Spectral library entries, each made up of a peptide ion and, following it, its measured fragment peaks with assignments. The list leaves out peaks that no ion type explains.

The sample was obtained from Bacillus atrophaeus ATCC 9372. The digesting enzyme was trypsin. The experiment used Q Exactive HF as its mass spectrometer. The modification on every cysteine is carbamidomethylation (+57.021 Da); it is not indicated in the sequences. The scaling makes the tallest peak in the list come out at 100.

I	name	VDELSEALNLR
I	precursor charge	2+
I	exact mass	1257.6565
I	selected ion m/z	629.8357
MZ|RA|annotation
102.055|8|immonium E
175.119|8|y1
187.107|18|a2
201.124|2|int LS
215.102|54|b2
215.137|9|int EL-CO
217.081|5|int SE
243.132|5|int EL
245.076|20|int DE
288.118|3|int SEA
288.202|5|y2
312.154|5|int ELS-H2O
316.149|5|a3
326.135|3|b3-H2O
330.165|2|int ELS
344.144|43|b3
358.161|12|int DEL
385.218|2|y3-NH3
402.246|13|y3
429.232|2|a4
457.227|5|b4
515.330|18|y4
586.367|34|y5
715.409|32|y6
784.423|5|y7-H2O
802.440|100|y7
915.523|32|y8
1044.563|18|y9
1159.595|13|y10
//
Est. probability: 99%